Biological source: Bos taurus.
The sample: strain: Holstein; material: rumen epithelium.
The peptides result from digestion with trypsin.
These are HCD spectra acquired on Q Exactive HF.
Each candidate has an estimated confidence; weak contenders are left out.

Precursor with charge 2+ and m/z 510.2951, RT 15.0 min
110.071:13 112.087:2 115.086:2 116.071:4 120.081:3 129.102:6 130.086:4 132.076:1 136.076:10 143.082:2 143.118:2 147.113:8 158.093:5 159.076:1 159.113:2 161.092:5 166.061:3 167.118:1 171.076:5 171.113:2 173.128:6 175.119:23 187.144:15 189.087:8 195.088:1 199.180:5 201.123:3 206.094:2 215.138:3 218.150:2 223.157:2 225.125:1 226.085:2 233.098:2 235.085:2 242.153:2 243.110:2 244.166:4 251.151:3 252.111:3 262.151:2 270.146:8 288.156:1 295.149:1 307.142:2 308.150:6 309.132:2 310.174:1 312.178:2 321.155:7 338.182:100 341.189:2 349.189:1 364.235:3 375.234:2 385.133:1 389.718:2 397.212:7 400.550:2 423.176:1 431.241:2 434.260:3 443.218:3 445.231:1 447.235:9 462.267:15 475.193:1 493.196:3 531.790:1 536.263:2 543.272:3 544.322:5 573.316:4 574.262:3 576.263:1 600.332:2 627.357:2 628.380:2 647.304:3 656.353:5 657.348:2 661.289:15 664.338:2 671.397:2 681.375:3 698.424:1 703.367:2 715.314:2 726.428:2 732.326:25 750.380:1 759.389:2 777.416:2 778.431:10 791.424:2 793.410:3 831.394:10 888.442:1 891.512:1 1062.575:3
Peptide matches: {"LLHLGHMAK": "90%"}
Elemental formula: C46H78N14O10S; Cleavages seen: 6 of 8; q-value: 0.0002; Source protein: ATP-dependent RNA helicase (DDX31, A0AAA9RRF7); Protein's organism: Bos taurus; Observed mass: 1018.576 Da; Order not shown by the fragments: G5-H6
Fragment ions:
ion	m/z
H immonium	110.07
y1-H2O+	129.10
y1-NH3+	130.09
y1+	147.11
a2+	199.18
y2-NH3+	201.12
y2+	218.15
y3+	349.19
b3+	364.24
y7++	397.21
y8-NH3++	445.23
y5+	543.27
y6+	656.35
b6+	671.40
y7+	793.41